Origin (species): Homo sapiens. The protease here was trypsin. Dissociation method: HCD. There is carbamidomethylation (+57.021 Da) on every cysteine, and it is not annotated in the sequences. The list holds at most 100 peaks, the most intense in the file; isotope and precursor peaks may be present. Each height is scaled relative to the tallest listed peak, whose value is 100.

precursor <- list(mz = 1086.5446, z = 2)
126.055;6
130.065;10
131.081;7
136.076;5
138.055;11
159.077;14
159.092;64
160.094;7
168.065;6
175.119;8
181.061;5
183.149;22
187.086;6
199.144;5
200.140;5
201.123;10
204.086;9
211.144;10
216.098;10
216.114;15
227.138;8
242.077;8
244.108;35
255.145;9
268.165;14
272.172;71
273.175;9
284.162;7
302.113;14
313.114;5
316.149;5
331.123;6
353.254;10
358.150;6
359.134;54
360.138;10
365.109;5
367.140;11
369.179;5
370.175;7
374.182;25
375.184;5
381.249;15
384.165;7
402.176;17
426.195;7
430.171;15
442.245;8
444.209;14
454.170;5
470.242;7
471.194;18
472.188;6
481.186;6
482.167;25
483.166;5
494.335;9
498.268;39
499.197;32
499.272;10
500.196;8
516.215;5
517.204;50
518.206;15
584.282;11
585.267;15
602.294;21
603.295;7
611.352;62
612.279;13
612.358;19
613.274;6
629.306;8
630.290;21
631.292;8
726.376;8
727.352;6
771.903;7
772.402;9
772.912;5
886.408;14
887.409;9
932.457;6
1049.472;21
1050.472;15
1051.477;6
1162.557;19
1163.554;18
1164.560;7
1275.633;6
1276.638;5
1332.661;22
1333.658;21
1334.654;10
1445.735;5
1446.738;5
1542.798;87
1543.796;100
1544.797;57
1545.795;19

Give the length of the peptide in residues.
It has 19 residues.

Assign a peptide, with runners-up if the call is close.
SAGWN(deam)IPIGLLYCDLPEPR
Confidence: confident, 99%

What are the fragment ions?
m/z 131.081: a2
m/z 136.076: imm. Y
m/z 159.077: b2
m/z 159.092: imm. W
m/z 160.094: imm. W isotope
m/z 175.119: y1
m/z 183.149: int. IP-CO
m/z 211.144: int. IP
m/z 216.098: b3
m/z 216.114: int. GW-CO
m/z 244.108: int. GW
m/z 255.145: y2-NH3
m/z 268.165: int. PIG
m/z 272.172: y2
m/z 273.175: y2 isotope
m/z 302.113: int. WN(deam)
m/z 359.134: int. GWN(deam)
m/z 360.138: int. GWN(deam) isotope
m/z 374.182: a4
m/z 375.184: a4 isotope
m/z 381.249: int. IPIG
m/z 384.165: b4-H2O
m/z 402.176: b4
m/z 430.171: int. AGWN(deam)
m/z 494.335: int. PIGLL
m/z 498.268: y4
m/z 499.197: b5-H2O
m/z 499.272: y4 isotope
m/z 500.196: b5-H2O isotope
m/z 517.204: b5
m/z 518.206: b5 isotope
m/z 602.294: a6
m/z 603.295: a6 isotope
m/z 611.352: y5
m/z 612.279: b6-H2O
m/z 612.358: y5 isotope
m/z 630.290: b6
m/z 631.292: b6 isotope
m/z 726.376: y6
m/z 771.903: y13 2+
m/z 772.402: y13 2+ isotope
m/z 886.408: y7
m/z 887.409: y7 isotope
m/z 1049.472: y8
m/z 1050.472: y8 isotope
m/z 1051.477: y8 2nd isotope
m/z 1162.557: y9
m/z 1163.554: y9 isotope
m/z 1164.560: y9 2nd isotope
m/z 1275.633: y10
m/z 1276.638: y10 isotope
m/z 1332.661: y11
m/z 1333.658: y11 isotope
m/z 1334.654: y11 2nd isotope
m/z 1445.735: y12
m/z 1446.738: y12 isotope
m/z 1542.798: y13
m/z 1543.796: y13 isotope
m/z 1544.797: y13 2nd isotope
m/z 1545.795: y13 3rd isotope

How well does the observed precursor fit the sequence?
The m/z calculates to 1086.5433, so the error is +1.2 ppm.